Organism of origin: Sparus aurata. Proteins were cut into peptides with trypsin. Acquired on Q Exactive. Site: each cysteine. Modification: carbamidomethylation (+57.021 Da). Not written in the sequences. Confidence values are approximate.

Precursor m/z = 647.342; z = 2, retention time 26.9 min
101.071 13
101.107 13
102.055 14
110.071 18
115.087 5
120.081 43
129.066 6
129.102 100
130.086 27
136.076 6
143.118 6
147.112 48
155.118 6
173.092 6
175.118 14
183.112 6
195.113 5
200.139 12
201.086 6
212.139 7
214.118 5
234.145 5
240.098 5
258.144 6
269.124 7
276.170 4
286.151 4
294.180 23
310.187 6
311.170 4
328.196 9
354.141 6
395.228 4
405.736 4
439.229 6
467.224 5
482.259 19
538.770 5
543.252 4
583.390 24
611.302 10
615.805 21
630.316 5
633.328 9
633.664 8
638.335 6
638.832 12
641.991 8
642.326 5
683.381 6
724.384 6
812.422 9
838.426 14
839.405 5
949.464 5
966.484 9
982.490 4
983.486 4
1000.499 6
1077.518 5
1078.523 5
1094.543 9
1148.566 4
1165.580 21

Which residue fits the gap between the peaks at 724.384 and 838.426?
The gap comes to 114.042. The residue that fits is asparagine (N), residue mass 114.043.

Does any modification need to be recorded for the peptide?
No, there is none to report.

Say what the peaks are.
- y1 +K, 147.112
- y2 +F, 294.180
- y3 +T, 395.228
- y4 +S, 482.259
- y5 +E, 611.302
- y6 +L, 724.384
- y7 +N, 838.426
- y8 +Q, 966.484
- y9 +Q, 1094.543
- y10 +A, 1165.580
- b2 +KA, 200.139
- b3 +Q, 328.196
- b6 +QNL, 683.381
- b7 +E, 812.422
- b9 +ST, 1000.499
- y1-H2O, 129.102
- y1-NH3, 130.086
- y2-H2O, 276.170
- y8-NH3, 949.464
- y9-NH3, 1077.518
- y9-H2O(2+), 538.770
- b2-NH3, 183.112
- b3-H2O, 310.187
- b3-NH3, 311.170
- b4-NH3, 439.229
- b9-H2O, 982.490
- a1, 101.107
- precursor-H2O(2+), 638.335
- precursor-NH3(2+), 638.832
- imm Q, 101.071
- imm E, 102.055
- imm F, 120.081
- b9-H2O M+1, 983.486
- y9-NH3 M+1, 1078.523

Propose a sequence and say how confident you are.
KAQQNLESTFK
Estimated confidence: confident

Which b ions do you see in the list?
b2, b3, b6, b7 and b9.